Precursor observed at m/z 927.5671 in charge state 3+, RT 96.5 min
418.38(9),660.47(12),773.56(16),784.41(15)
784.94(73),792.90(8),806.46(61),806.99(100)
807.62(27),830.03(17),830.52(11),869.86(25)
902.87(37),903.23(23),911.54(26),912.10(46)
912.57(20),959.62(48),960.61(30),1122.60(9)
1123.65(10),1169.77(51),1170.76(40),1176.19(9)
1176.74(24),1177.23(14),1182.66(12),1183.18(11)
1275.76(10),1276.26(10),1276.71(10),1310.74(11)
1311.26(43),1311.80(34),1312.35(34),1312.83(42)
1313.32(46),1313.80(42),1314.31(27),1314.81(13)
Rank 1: [+304.2071]-LIELWYGK[+304.2071]PLPK[+304.2071]PGTVG, almost certain
Modified residues: a TMTpro tag on the N-terminus, a TMTpro tag on K8 and a TMTpro tag on K12 | Formula: C115[13C]21H217N23[15N]6O31 | Matched intensity: 40% | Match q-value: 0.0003 | Protein match: NAD(+) diphosphatase (KY5_5306, A0A291QFR9) | Position in protein: 299-315 | Protein's organism: Streptomyces formicae | Neutral mass: 2779.679 Da | Order not shown by the fragments: I2-E3, W5-Y6, G7-K8, P9-K12, P13-T15, V16-G17
Peak labels: y9 = 1169.77 | y11²⁺ = 830.03 | y16²⁺ = 1182.66 | b1 = 418.38 | b3 = 660.47 | b4 = 773.56 | b6 = 1122.60 | b8²⁺ = 806.99 | b12²⁺ = 1176.19 | b12³⁺ = 784.94 | b15³⁺ = 869.86 | y12²⁺ or b10²⁺ = 911.54 | y7 or b5 = 959.62 | y9+i = 1170.76

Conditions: The specimen is from Streptomyces formicae. Proteolysis was carried out with trypsin. Fragmentation by CID; spectra measured on Orbitrap Eclipse. Fragment tolerance: 0.5 m/z.